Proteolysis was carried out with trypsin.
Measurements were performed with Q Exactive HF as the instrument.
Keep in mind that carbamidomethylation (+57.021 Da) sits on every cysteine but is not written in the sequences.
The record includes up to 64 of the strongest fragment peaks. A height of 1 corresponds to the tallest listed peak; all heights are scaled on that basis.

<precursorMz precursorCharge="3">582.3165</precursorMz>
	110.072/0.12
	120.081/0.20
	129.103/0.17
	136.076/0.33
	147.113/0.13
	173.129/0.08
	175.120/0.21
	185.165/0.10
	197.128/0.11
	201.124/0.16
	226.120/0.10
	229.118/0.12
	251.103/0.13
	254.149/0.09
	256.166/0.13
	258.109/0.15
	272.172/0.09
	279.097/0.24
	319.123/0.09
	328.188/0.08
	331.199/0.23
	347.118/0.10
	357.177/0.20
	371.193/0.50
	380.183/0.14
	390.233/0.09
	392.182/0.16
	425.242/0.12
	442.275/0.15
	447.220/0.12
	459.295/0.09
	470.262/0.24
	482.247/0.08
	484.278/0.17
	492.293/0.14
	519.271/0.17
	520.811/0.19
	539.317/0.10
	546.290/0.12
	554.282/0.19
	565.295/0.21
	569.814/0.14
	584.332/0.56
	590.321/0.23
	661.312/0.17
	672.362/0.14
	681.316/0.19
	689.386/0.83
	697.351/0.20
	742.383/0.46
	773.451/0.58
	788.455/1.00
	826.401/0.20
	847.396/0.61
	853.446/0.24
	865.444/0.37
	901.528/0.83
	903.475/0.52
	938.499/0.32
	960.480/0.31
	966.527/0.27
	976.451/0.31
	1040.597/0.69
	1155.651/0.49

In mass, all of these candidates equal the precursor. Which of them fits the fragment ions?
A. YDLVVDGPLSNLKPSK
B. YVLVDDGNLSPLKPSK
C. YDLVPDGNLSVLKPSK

YDLVVDGPLSNLKPSK, choice A. In terms of matched b and y ions, the counts are 11 for A, 8 for B and 5 for C.

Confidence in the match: 0.90
Ions assigned: 1040.597: y10, 773.451: y7, 371.193: internal VVDG, 1155.651: y11, 136.076: Imm-Y, 279.097: b2, 331.199: y3, 590.321: b5, 520.811: y10++, 129.103: y1-H2O, 392.182: b3, 492.293: y9++, 569.814: y11-NH3++, 147.113: y1, 251.103: a2, 459.295: y4, 328.188: internal DLV